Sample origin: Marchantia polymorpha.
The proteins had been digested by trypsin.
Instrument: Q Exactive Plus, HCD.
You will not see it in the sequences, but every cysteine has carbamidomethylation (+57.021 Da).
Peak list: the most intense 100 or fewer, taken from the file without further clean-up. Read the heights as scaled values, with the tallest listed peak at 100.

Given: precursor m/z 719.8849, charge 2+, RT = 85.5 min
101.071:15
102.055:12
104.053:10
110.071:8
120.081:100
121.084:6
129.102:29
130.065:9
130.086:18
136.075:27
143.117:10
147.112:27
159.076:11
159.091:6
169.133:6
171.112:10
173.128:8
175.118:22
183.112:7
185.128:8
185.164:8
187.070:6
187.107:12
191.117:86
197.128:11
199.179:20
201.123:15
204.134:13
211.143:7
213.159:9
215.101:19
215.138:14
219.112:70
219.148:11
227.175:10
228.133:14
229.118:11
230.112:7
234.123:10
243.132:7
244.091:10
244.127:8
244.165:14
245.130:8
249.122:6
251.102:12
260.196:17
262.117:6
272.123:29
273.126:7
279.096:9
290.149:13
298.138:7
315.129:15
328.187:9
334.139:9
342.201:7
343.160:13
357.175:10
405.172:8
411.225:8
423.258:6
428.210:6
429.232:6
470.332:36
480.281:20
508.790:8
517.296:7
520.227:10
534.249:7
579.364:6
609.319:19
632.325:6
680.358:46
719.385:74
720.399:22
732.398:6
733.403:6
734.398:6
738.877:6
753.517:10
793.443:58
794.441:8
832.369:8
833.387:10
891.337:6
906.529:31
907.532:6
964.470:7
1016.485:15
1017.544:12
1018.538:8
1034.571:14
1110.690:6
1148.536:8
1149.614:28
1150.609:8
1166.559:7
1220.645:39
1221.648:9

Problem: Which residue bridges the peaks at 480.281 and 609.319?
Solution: Gap: 129.038 | Match: glutamate (E) | Residue mass: 129.043

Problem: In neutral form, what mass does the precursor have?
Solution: It comes to 1437.755 Da, via (m/z − 1.00728) × 2.

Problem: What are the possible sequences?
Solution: AFADQLLAEGYLK
Est. probability: 0.99

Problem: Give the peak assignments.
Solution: [(147.112, "y1"), (260.196, "y2"), (423.258, "y3"), (480.281, "y4"), (609.319, "y5"), (680.358, "y6"), (793.443, "y7"), (906.529, "y8"), (1149.614, "y10"), (1220.645, "y11"), (219.112, "b2"), (290.149, "b3"), (405.172, "b4"), (129.102, "y1-H2O"), (130.086, "y1-NH3"), (508.790, "y9-H2O 2+"), (191.117, "a2"), (159.076, "AD-CO internal"), (185.128, "LA internal"), (187.070, "AD internal"), (199.179, "LL-CO internal"), (227.175, "LL internal"), (244.091, "DQ internal"), (315.129, "ADQ internal"), (334.139, "FAD internal"), (357.175, "DQL internal"), (428.210, "ADQL internal"), (101.071, "imm Q"), (102.055, "imm E"), (120.081, "imm F"), (136.075, "imm Y"), (121.084, "imm F isotope"), (794.441, "y7 isotope"), (907.532, "y8 isotope"), (1150.609, "y10 isotope"), (1221.648, "y11 isotope")]

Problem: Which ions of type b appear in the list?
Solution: b2, b3 and b4.

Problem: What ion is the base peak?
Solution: m/z 120.081: imm F, the immonium ion of phenylalanine.